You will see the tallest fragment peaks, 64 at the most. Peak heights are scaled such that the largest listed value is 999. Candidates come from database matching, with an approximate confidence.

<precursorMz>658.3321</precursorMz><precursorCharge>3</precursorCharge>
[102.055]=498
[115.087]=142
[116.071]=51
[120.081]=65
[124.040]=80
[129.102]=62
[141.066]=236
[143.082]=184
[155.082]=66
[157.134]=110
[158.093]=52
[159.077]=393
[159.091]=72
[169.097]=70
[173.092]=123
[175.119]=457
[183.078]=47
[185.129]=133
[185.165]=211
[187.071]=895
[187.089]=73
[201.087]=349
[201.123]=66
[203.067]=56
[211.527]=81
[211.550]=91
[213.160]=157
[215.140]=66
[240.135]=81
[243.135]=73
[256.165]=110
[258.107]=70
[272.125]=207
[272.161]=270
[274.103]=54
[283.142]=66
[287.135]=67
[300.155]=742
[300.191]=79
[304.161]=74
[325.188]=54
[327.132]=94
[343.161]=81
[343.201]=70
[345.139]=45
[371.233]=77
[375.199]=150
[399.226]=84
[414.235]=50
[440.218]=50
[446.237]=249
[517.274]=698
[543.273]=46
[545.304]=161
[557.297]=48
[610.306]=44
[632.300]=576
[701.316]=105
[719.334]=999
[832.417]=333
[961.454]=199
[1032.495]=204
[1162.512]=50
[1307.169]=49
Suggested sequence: GELVSAIAAEAELSN[+0.9840]AAAER (99%)
Modified residues: deamidation on N15
Chemical formula: C82H137N23O33
Theoretical neutral mass: 1971.9749 Da
Precursor error: -0.2 ppm
Bonds covered: 14 of 19
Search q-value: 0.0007
Protein match: DNA-binding protein HU family (hupB3, Q0K1U9)
Protein positions: 4-23
Observed mass: 1971.974 Da
Order taken from the database: G1-E2, S5-A6, I7-E10
Interpreted peaks:
[102.055]=498 (E immonium)
[115.087]=142 (int. AA-CO)
[116.071]=51 (?)
[120.081]=65 (?)
[124.040]=80 (?)
[129.102]=62 (?)
[141.066]=236 (?)
[143.082]=184 (int. AA)
[155.082]=66 (?)
[157.134]=110 (int. AI-CO)
[158.093]=52 (y1-NH3)
[159.077]=393 (a2)
[159.091]=72 (?)
[169.097]=70 (?)
[173.092]=123 (int. AE-CO)
[175.119]=457 (y1)
[183.078]=47 (int. AE-H2O)
[185.129]=133 (int. AI)
[185.165]=211 (int. LV-CO)
[187.071]=895 (b2)
[187.089]=73 (?)
[201.087]=349 (int. AE)
[201.123]=66 (int. LS)
[203.067]=56 (int. SN[+0.9840])
[211.527]=81 (?)
[211.550]=91 (?)
[213.160]=157 (int. LV)
[215.140]=66 (int. EL-CO)
[240.135]=81 (?)
[243.135]=73 (int. EL)
[256.165]=110 (int. AIA)
[258.107]=70 (int. N[+0.9840]AA)
[272.125]=207 (int. AAE)
[272.161]=270 (a3)
[274.103]=54 (int. SN[+0.9840]A)
[283.142]=66 (?)
[287.135]=67 (y2-NH3)
[300.155]=742 (b3)
[300.191]=79 (int. LVS)
[304.161]=74 (y2)
[325.188]=54 (?)
[327.132]=94 (?)
[343.161]=81 (int. AAEA)
[343.201]=70 (int. SAIA)
[345.139]=45 (int. SN[+0.9840]AA)
[371.233]=77 (?)
[375.199]=150 (y3)
[399.226]=84 (b4)
[414.235]=50 (?)
[440.218]=50 (?)
[446.237]=249 (y4)
[517.274]=698 (y5)
[543.273]=46 (?)
[545.304]=161 (?)
[557.297]=48 (b6)
[610.306]=44 (?)
[632.300]=576 (y6)
[701.316]=105 (y7-H2O)
[719.334]=999 (y7)
[832.417]=333 (y8)
[961.454]=199 (y9)
[1032.495]=204 (y10)
[1162.512]=50 (?)
[1307.169]=49 (?)

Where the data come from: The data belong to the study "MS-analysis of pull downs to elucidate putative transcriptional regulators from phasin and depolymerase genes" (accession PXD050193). organism=Cupriavidus necator H16. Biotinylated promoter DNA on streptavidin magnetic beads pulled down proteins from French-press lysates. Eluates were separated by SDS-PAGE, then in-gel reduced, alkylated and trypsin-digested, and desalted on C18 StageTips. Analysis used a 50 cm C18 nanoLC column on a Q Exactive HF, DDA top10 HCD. Peptides were produced with trypsin as the protease. Data acquired on Q Exactive HF. The peak lists were processed by MaxQuant, which moves fragments of known charge to their 1+ m/z.